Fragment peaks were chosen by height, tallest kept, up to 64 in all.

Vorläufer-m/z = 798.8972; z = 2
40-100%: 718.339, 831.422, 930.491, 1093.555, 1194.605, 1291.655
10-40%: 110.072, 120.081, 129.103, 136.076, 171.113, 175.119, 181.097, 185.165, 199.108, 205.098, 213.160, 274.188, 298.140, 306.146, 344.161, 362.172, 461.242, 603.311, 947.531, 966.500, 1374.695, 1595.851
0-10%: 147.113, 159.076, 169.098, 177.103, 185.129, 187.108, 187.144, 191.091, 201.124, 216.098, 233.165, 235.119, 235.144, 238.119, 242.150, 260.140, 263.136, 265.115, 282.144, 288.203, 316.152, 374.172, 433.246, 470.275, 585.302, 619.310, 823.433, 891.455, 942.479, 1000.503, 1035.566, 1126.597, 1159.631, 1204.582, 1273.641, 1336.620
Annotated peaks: immonium F 120.081, immonium Y 136.076, internal GT 159.076, internal TP-CO 171.113, y1 175.119, a2 177.103, internal TP-H2O 181.097, internal VL-CO 185.165, internal TP 199.108, b2 205.098, internal VL 213.160, y2 274.188, b3 306.146, internal PTY-H2O 344.161, internal PTY 362.172, internal PTYV 461.242, y5-H2O 585.302, y5 603.311, y6 718.339, y7 831.422, y8 930.491, y9 1093.555, y10 1194.605, y11-H2O 1273.641, y11 1291.655, y12-H2O 1374.695
Interpretation: FGTPTYVLDEAEVR (very high, 99%)
Modified residues: none; Molecular formula: C72H109N17O24; Calculated monoisotopic mass: 1595.7831 Da; Precursor mass error: -2.1 ppm; Explained intensity: 74%; Backbone bonds with an ion: 10 of 13; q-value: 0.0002; Source protein: Diaminopimelate decarboxylase (lysA2, A0ABY3Z1W7); Protein positions: 64-77; Residues the ladder does not order: F1-G2, E10-E12

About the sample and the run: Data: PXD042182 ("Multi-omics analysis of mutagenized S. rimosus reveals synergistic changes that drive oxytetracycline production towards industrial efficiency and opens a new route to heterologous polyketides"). Species sampled: Streptomyces rimosus subsp. rimosus. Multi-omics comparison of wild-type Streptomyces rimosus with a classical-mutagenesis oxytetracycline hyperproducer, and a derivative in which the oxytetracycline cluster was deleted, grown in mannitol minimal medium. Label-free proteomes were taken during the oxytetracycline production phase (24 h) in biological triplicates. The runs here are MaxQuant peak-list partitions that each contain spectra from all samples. Conditions of this sample: material: cells. Digestion protease: trypsin. Mass spectrometer used: Q Exactive HF. Note that fragments of known charge are reported as if singly charged.